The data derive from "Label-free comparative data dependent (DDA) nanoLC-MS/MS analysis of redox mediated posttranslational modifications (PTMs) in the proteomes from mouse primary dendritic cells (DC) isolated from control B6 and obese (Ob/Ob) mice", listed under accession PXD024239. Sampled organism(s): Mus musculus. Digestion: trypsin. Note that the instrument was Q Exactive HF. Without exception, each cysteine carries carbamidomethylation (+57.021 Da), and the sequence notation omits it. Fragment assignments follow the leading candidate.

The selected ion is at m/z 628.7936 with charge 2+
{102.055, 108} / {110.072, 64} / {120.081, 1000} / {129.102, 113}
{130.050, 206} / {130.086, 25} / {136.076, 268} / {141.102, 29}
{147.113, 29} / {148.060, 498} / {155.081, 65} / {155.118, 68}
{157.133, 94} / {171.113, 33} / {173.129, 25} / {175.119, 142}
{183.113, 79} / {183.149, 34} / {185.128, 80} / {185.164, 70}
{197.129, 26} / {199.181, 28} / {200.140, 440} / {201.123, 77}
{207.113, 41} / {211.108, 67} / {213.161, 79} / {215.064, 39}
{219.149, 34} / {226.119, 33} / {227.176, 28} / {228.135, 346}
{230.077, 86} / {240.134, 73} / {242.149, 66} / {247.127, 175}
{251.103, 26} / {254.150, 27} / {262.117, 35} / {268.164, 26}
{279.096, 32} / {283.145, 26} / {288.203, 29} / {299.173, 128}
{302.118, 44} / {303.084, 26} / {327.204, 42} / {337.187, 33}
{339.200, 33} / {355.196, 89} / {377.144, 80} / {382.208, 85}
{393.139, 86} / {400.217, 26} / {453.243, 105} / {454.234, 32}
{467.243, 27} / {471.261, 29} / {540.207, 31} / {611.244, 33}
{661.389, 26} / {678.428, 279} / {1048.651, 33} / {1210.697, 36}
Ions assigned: imm(E) 102.055 | imm(F) 120.081 | y1-18 130.050 | imm(Y) 136.076 | y1 148.060 | LA-28 internal 157.133 | LA internal 185.128 | a2 200.140 | b2-17 211.108 | b2 228.135 | DN internal 230.077 | y2 247.127 | YD-28 internal 251.103 | NF internal 262.117 | YD internal 279.096 | b3 299.173 | DNF internal 377.144 | b4-18 382.208 | YDN internal 393.139 | b4 400.217 | b5-18 453.243 | b5-17 454.234 | b5 471.261 | YDNF internal 540.207
Suggested sequence: NLATAYDNFVE
Chance of being right: 99%
Backbone bonds with an ion: 6 of 10; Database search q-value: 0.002; Protein's organism: Mus musculus; Neutral mass: 1255.573 Da; Peptide ends: one end was not made by the enzyme; Residues whose order the peaks leave open: N1-L2, Y6-F9